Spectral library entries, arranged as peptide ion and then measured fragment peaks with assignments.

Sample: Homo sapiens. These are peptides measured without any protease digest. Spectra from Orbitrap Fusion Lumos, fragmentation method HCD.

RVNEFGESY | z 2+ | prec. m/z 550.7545
```
#1 120.081 <15> "imm. F"
#2 127.087 <6>
#3 129.102 <24>
#4 136.076 <30> "imm. Y"
#5 155.081 <6>
#6 165.054 <18>
#7 182.081 <63> "y1+"
#8 187.071 <9> "int. GE"
#9 202.107 <8>
#10 205.097 <5> "int. FG"
#11 216.097 <6>
#12 217.082 <5> "int. ES"
#13 223.108 <10>
#14 234.108 <7>
#15 239.094 <5>
#16 242.149 <6>
#17 251.103 <8> "y2-H2O+"
#18 268.153 <6>
#19 269.113 <47> "y2+"
#20 276.134 <7>
#21 284.185 <12>
#22 333.156 <7>
#23 335.699 <7>
#24 368.759 <23>
#25 418.245 <5>
#26 471.267 <5> "a4+"
#27 493.748 <5>
#28 499.262 <28> "b4+"
#29 518.799 <13>
#30 541.746 <6> "prec-H2O++"
#31 573.339 <5>
#32 585.372 <8>
#33 618.334 <6> "a5+"
#34 646.330 <26> "b5+"
#35 703.352 <37> "b6+"
#36 804.399 <29> "a7+"
#37 832.394 <100> "b7+"
#38 891.430 <17> "a8+"
#39 901.415 <13> "b8-H2O+"
#40 919.427 <46> "b8+"
```
Certainty: 99%

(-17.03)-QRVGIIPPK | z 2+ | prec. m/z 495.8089
```
#1 120.081 <13>
#2 129.102 <10> "y1-H2O+"
#3 130.086 <3> "y1-NH3+"
#4 136.076 <10>
#5 147.113 <3> "y1+"
#6 166.086 <4>
#7 173.128 <4>
#8 175.108 <4>
#9 201.123 <6>
#10 223.108 <5>
#11 226.155 <5> "y2-H2O+"
#12 244.166 <20> "y2+"
#13 268.141 <3> "b2+"
#14 281.113 <4>
#15 295.165 <6>
#16 311.706 <5>
#17 323.208 <6> "y3-H2O+"
#18 325.703 <4> "b6++"
#19 341.218 <62> "y3+"
#20 375.242 <8>
#21 384.248 <8>
#22 412.761 <4>
#23 421.764 <3>
#24 477.824 <6>
#25 486.292 <3>
#26 486.785 <6>
#27 509.319 <4> "a5+"
#28 526.310 <5>
#29 537.314 <25> "b5+"
#30 543.335 <4>
#31 622.404 <32> "a6+"
#32 650.399 <100> "b6+"
#33 654.405 <11>
#34 702.414 <3>
#35 709.419 <4>
#36 714.430 <4>
#37 747.453 <4> "b7+"
#38 786.431 <4>
#39 789.446 <17>
#40 862.518 <4>
```
Certainty: 99%

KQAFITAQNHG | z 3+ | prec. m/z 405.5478
```
#1 110.071 <45> "imm. H"
#2 120.081 <70> "b2-H2O++"
#3 129.102 <66>
#4 130.086 <14>
#5 136.076 <20>
#6 143.118 <15>
#7 145.097 <15>
#8 147.113 <22>
#9 213.098 <41> "y2+"
#10 226.118 <18>
#11 231.149 <17>
#12 234.145 <36>
#13 240.134 <15> "b2-NH3+"
#14 270.193 <22>
#15 323.616 <35>
#16 327.141 <28> "y3+"
#17 328.198 <14> "b3+"
#18 347.171 <19> "int. QAF"
#19 356.715 <16>
#20 369.230 <40>
#21 369.704 <15>
#22 373.150 <19>
#23 375.698 <33>
#24 391.225 <47>
#25 396.217 <20>
#26 396.709 <53>
#27 398.251 <23>
#28 437.190 <16> "y4-H2O+"
#29 438.172 <36> "y4-NH3+"
#30 455.201 <20> "y4+"
#31 458.239 <21> "b4-NH3+"
#32 475.261 <60>
#33 496.250 <19>
#34 499.263 <15>
#35 513.278 <100>
#36 526.237 <51> "y5+"
#37 556.284 <23>
#38 586.320 <24>
#39 588.351 <32> "b5+"
#40 627.284 <44> "y6+"
```
Certainty: 99%

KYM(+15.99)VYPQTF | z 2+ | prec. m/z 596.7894
```
#1 115.087 <11>
#2 120.081 <32> "imm. F"
#3 129.102 <28>
#4 136.076 <23> "imm. Y"
#5 147.076 <6>
#6 149.023 <6>
#7 166.086 <51> "y1+"
#8 199.180 <7>
#9 226.118 <42> "int. PQ"
#10 230.114 <6> "int. QT"
#11 247.144 <9>
#12 248.124 <7>
#13 249.123 <13> "y2-H2O+"
#14 267.134 <44> "y2+"
#15 310.140 <7>
#16 311.106 <7> "int. YM(+15.99)"
#17 327.167 <15> "int. PQT"
#18 410.175 <20> "int. YM(+15.99)V"
#19 439.202 <7> "b3+"
#20 457.209 <14>
#21 474.235 <18> "y4-H2O+"
#22 475.216 <11> "y4-NH3+"
#23 484.324 <12>
#24 492.245 <19> "y4+"
#25 510.275 <7> "a4+"
#26 532.341 <8>
#27 538.269 <22> "b4+"
#28 564.340 <20>
#29 569.414 <51>
#30 579.773 <6>
#31 609.342 <6>
#32 637.340 <19>
#33 673.337 <28> "a5+"
#34 685.342 <9>
#35 701.333 <100> "b5+"
#36 815.417 <8>
#37 862.443 <15> "b7-CH4SO+"
#38 898.449 <9> "a7+"
#39 926.445 <42> "b7+"
#40 1027.487 <7> "b8+"
```
Certainty: 99%